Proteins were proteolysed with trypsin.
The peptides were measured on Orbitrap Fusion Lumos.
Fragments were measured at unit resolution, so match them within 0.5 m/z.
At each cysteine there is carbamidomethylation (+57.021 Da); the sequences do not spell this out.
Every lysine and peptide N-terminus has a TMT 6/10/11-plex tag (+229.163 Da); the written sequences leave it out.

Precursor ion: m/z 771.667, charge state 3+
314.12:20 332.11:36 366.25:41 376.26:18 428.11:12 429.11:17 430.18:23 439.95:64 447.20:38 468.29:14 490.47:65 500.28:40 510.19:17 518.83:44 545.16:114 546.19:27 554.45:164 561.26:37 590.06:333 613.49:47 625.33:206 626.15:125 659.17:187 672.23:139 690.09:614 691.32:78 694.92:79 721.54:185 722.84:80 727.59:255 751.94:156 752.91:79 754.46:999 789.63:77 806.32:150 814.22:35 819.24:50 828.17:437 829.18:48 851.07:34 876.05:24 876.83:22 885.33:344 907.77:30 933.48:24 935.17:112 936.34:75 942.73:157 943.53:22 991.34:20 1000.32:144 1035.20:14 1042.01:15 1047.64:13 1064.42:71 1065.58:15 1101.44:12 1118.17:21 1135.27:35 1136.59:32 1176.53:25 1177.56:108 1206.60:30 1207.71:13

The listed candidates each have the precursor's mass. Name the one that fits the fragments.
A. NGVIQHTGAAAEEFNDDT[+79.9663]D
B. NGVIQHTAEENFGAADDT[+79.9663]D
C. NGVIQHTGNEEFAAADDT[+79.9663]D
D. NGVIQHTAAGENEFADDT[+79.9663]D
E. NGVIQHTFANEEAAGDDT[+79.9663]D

The peptide is NGVIQHTGAAAEEFNDDT[+79.9663]D (A). Count the b and y ions that match: 24 for A, 13 for B, 13 for C, 14 for D and 11 for E.

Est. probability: 99%
Peaks accounted for:
- 754.46: b13^2
- 690.09: b12^2
- 828.17: b14^2
- 885.33: b15^2
- 590.06: b10^2
- 625.33: b11^2
- 659.17: y5
- 554.45: b9^2
- 942.73: b16^2
- 806.32: y6
- 1000.32: b17^2
- 545.16: y4
- 935.17: y7
- 1064.42: y8
- 490.47: b7^2
- 439.95: b6^2
- 613.49: b4
- 518.83: b8^2
- 500.28: b3
- 447.20: y4-H3PO4
- 561.26: y5-H3PO4
- 332.11: y3-H3PO4
- 1135.27: y9
- 851.07: y15^2
- 1206.60: y10
- 546.19: y4 13C
- 430.18: y3
- 1065.58: y8 13C
- 1207.71: y10 13C